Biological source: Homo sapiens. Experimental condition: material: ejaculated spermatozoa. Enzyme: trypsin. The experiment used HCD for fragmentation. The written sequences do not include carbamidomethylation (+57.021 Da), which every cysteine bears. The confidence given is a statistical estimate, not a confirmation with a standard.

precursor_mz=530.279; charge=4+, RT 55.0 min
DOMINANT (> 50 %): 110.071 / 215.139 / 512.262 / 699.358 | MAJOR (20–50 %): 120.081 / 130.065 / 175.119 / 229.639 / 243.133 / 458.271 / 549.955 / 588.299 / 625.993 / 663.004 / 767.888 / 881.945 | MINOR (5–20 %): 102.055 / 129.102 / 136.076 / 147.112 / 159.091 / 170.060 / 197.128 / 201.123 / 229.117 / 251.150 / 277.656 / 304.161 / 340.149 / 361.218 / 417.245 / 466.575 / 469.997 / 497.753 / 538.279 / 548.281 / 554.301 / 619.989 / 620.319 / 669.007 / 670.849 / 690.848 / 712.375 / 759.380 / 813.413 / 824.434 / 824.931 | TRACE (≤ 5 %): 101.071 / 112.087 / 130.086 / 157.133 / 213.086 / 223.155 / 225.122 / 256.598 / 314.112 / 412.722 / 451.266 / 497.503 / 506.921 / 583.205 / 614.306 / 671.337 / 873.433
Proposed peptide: LELDLHGLREETSAHIER, 99%
Modified residues: none
Chemical formula: C90H148N28O31
Calculated mass: 2117.0865 Da
Share of listed intensity explained: 70%
Protein: Polyamine-modulated factor 1-binding protein 1 (PMFBP1, Q8TBY8)
Measured neutral mass: 2117.087 Da
Interpreted peaks: 175.119 y1 | 304.161 y2 | 417.245 y3 | 554.301 y4 | 277.656 y4²⁺ | 712.375 y6 | 813.413 y7 | 614.306 y10²⁺ | 670.849 y11²⁺ | 699.358 y12²⁺ | 466.575 y12³⁺ | 767.888 y13²⁺ | 512.262 y13³⁺ | 824.434 y14²⁺ | 549.955 y14³⁺ | 881.945 y15²⁺ | 588.299 y15³⁺ | 625.993 y16³⁺ | 669.007 y17³⁺ | 243.133 b2 | 690.848 y12-NH3²⁺ | 759.380 y13-NH3²⁺ | 873.433 y15-NH3²⁺ | 225.122 b2-H2O | 215.139 a2 | 201.123 internal LD-CO | 223.155 internal LH-CO | 229.117 internal LD | 251.150 internal LH | 102.055 immonium E | 110.071 immonium H | 112.087 immonium R-NH3 | 824.931 y14²⁺ 13C